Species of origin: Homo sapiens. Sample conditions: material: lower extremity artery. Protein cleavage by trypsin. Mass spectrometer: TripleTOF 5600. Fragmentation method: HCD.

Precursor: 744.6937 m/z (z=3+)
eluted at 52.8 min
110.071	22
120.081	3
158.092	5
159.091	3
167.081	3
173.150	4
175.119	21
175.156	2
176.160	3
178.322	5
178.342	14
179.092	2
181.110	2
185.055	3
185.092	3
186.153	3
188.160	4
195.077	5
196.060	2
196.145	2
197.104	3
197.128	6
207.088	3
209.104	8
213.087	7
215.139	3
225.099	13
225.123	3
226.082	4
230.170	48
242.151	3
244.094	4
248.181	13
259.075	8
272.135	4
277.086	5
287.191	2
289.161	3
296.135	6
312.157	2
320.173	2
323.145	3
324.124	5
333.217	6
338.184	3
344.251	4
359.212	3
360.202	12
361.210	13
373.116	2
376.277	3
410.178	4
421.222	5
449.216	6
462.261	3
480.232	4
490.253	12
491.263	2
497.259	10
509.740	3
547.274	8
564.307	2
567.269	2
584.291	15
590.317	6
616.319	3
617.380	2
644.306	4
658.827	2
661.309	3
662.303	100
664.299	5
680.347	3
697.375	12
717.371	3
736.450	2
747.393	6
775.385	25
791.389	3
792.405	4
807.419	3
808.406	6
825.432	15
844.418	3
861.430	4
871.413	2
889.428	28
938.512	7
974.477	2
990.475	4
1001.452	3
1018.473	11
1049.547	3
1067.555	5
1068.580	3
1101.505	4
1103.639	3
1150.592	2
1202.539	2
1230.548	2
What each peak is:
- 175.119: y1 +R
- 289.161: y2 +N
- 360.202: y3 +A
- 497.259: y4 +H
- 584.291: y5 +S
- 697.375: y6 +L
- 825.432: y7 +Q
- 938.512: y8 +I
- 1067.555: y9 +E
- 361.210: b1 +(+229.16)-M
- 490.253: b2 +E
- 547.274: b3 +G
- 662.303: b4 +D
- 775.385: b5 +L
- 889.428: b6 +N
- 1018.473: b7 +E
- 158.092: y1-NH3
- 272.135: y2-NH3
- 480.232: y4-NH3
- 567.269: y5-NH3
- 680.347: y6-NH3
- 807.419: y7-H2O
- 808.406: y7-NH3
- 1049.547: y9-H2O
- 1150.592: y10-CH4SO
- 871.413: b6-H2O
- 1001.452: b7-NH3
- 1101.505: b8-CH4SO
- 1230.548: b9-CH4SO
- 333.217: a1
- 462.261: a2
- 747.393: a5
- 861.430: a6
- 990.475: a7
- 181.110: HA-CO internal
- 197.104: SH-CO internal
- 207.088: SH-H2O internal
- 209.104: HA internal
- 225.099: SH internal
- 226.082: NE-H2O internal
- 242.151: IQ internal
- 244.094: NE internal
- 259.075: EM(+15.99)-H2O internal
- 277.086: EM(+15.99) internal
- 296.135: SHA internal
- 320.173: LSH-H2O internal
- 323.145: HAN internal
- 338.184: LSH internal
- 410.178: SHAN internal
- 110.071: immonium H
- 230.170: cleaved tag
Plausible peptides:
- (+229.16)-MEGDLNEM(+15.99)EIQLSHANR [very strong]
PTMs: a TMT 6/10/11-plex tag on the N-terminus and oxidation on M8
Intensity explained: 73%
Bonds covered: 16 of 16
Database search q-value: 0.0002
Measured neutral mass: 2231.059 Da